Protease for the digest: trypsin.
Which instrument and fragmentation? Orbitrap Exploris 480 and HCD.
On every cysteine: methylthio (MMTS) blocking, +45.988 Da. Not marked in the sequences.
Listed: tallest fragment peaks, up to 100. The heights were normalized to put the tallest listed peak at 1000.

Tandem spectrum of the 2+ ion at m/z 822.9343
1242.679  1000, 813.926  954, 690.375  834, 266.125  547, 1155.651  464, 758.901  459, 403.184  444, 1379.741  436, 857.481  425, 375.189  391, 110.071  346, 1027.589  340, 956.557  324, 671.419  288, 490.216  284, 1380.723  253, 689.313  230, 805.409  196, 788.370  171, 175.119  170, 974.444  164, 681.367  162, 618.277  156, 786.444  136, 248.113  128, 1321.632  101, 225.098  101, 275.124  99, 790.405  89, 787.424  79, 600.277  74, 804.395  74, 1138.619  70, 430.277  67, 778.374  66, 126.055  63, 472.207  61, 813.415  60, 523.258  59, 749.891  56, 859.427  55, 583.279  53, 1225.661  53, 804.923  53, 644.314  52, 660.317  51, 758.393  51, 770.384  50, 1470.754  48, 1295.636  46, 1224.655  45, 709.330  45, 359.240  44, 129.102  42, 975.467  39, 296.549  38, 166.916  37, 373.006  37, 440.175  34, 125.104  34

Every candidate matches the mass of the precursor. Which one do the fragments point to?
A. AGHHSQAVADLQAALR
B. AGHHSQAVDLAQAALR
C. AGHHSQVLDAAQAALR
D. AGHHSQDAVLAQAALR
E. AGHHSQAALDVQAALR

Best fit: A

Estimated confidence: 0.99
What each peak is: imm H (110.071); y_1 (175.119); internal-HS (225.098); b_3-H2O (248.113); b_3 (266.125); internal-HH (275.124); y_3 (359.240); a_4 (375.189); b_4 (403.184); y_4 (430.277); b_5-H2O (472.207); b_5 (490.216); b_6 (618.277); y_6 (671.419); y_13-H2O 2+ (681.367); b_7 (689.313); y_13 2+ (690.375); y_14-H2O 2+ (749.891); y_14 2+ (758.901); y_7 (786.444); y_15 2+ (787.424); b_8 (788.370); precursor-H2O 2+ (813.926); y_8 (857.481); b_9 (859.427); y_9 (956.557); b_10 (974.444); y_10 (1027.589); y_11-NH3 (1138.619); y_11 (1155.651); y_12-H2O (1224.655); y_12-NH3 (1225.661); y_12 (1242.679); y_13 (1379.741); b_15 (1470.754)